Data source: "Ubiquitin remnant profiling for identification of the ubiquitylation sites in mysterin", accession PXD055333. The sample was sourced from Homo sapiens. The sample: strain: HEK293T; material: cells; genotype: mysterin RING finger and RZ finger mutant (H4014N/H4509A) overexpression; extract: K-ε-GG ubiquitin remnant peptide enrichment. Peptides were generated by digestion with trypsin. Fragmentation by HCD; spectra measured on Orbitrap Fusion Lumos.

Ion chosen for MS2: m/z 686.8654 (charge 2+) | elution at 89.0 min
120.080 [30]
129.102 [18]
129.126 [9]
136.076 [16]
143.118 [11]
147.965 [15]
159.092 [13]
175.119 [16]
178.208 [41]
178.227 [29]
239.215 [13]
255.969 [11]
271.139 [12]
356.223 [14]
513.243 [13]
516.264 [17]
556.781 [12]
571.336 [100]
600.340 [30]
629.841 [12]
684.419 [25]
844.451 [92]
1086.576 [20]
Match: [Acetyl]-MLK[GG]C[Carbamidomethyl]IPLWR [near certain, 99%]
PTMs: acetylation on the N-terminus, a diglycine remnant of ubiquitin on K3 and carbamidomethylation on C4
Formula: C62H101N17O14S2
Error: +0.5 ppm
Share of listed intensity explained: 52%
Cleavages seen: 5 of 8
Source protein: Protein scribble homolog (SCRIB, Q14160)
Protein positions: 1-9
Species: Homo sapiens
Neutral mass: 1371.716 Da
Order not shown by the fragments: L2-K3, P6-W8
Fragment annotation:
- 159.092: Imm-W
- 175.119: y1
- 516.264: int(LK[GG]C[Carbamidomethyl])
- 571.336: y4
- 600.340: y8(2+)
- 684.419: y5
- 844.451: y6